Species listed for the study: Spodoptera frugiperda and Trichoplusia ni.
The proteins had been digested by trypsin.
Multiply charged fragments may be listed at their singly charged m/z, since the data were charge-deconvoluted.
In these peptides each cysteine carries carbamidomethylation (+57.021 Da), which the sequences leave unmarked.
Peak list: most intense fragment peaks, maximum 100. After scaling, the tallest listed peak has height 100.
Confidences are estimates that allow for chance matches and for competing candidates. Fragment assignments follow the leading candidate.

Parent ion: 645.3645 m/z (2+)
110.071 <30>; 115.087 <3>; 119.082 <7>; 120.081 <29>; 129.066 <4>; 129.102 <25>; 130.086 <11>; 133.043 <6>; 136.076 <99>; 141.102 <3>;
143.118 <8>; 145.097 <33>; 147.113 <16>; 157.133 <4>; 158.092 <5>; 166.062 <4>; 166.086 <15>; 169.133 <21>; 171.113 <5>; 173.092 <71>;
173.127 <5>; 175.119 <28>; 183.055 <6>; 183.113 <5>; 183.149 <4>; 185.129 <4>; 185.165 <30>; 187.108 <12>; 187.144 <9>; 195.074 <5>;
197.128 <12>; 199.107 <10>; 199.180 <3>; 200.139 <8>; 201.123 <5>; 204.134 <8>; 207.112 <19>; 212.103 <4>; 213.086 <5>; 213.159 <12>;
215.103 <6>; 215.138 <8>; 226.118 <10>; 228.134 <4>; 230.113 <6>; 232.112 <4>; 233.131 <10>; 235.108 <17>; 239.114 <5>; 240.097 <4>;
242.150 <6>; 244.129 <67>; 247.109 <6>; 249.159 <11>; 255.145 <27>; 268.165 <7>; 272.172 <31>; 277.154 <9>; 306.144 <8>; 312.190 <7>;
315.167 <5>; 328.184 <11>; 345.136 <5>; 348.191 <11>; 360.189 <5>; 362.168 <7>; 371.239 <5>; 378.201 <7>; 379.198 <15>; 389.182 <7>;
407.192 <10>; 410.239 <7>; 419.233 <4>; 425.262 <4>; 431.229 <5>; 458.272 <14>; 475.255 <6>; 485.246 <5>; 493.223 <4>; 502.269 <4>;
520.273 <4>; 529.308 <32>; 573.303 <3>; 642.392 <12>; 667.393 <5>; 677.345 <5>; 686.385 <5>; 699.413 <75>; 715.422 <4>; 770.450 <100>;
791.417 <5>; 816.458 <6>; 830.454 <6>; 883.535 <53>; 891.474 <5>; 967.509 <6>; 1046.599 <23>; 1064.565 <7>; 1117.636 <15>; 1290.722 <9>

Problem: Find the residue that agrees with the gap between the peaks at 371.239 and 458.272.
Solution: The observed gap, 87.033, agrees with the residue mass of serine (S), 87.032.

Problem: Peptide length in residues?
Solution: Length: 13 residues.

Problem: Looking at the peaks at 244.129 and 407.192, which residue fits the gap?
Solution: The spacing comes out at 163.063. That corresponds to tyrosine (Y), residue mass 163.063.

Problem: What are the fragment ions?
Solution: y1 at 175.119, y2 at 272.172, y3 at 371.239, y4 at 458.272, y5 at 529.308, y6 at 642.392, y7 at 699.413, y8 at 770.450, y9 at 883.535, y10 at 1046.599, y11 at 1117.636, b2 at 173.092, b3 at 244.129, b4 at 407.192, b5 at 520.273, y1-NH3 at 158.092, y2-NH3 at 255.145, b3-H2O at 226.118, b4-H2O at 389.182, b5-H2O at 502.269, b6-H2O at 573.303, a2 at 145.097, a4 at 379.198, int AG at 129.066, int GI-CO at 143.118, int LA-CO at 157.133, int VP-CO at 169.133, int GI at 171.113, int LA at 185.129, int SV at 187.108, int VP at 197.128, int AY-CO at 207.112, int AY at 235.108, int LAG at 242.150, int YL-CO at 249.159, int YL at 277.154, int AAY at 306.144, int AYL at 348.191, Imm-Y at 136.076

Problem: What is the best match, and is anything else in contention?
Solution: TAAYLAGIASVPR
Confidence: high, 99%

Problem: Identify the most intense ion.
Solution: Ion: y8. m/z: 770.450. Corresponds to the last 8 residues (AGIASVPR), charge 1+.

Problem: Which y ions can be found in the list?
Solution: y1, y2, y3, y4, y5, y6, y7, y8, y9, y10 and y11.